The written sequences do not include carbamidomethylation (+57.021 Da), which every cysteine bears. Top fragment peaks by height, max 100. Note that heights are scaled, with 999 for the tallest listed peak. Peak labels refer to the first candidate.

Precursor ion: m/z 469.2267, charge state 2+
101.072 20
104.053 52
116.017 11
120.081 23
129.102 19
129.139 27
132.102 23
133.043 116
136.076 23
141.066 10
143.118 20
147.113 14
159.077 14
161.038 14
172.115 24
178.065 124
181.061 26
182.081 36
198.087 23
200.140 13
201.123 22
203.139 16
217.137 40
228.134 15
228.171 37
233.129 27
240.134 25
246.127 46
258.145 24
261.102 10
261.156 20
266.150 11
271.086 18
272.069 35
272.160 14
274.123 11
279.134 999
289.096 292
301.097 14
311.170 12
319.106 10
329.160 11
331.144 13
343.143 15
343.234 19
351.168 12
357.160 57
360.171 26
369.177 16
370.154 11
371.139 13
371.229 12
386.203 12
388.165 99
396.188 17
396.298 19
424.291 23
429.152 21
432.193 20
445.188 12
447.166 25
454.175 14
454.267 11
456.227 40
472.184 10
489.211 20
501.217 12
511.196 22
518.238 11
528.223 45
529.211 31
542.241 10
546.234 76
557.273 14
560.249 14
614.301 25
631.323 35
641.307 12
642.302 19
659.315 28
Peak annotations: 182.081 [y1+ +Y] | 279.134 [y2+ +P] | 289.096 [b2+ +CQ] | 388.165 [b3+ +V] | 489.211 [b4+ +T] | 546.234 [b5+ +G] | 659.315 [b6+ +I] | 271.086 [b2-H2O+] | 272.069 [b2-NH3+] | 370.154 [b3-H2O+] | 371.139 [b3-NH3+] | 472.184 [b4-NH3+] | 528.223 [b5-H2O+] | 529.211 [b5-NH3+] | 641.307 [b6-H2O+] | 133.043 [a1+] | 261.102 [a2+] | 360.171 [a3+] | 518.238 [a5+] | 631.323 [a6+] | 141.066 [internal TG-H2O] | 159.077 [internal TG] | 200.140 [internal QV-CO] | 201.123 [internal VT] | 228.134 [internal QV] | 240.134 [internal VTG-H2O] | 258.145 [internal VTG] | 272.160 [internal TGI] | 371.229 [internal VTGI] | 386.203 [internal QVTG] | 101.072 [imm. Q] | 136.076 [imm. Y]
Suggested sequence: CQVTGIPY - 0.99
Molecular formula: C41H64N10O13S
Theoretical neutral mass: 936.4375 Da
Precursor error: +1.4 ppm
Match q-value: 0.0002
Observed mass: 936.439 Da
Order not fixed by the main ion series: C1-Q2

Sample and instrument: Digestion: trypsin. The spectra come from Q Exactive HF, and fragmentation was by HCD.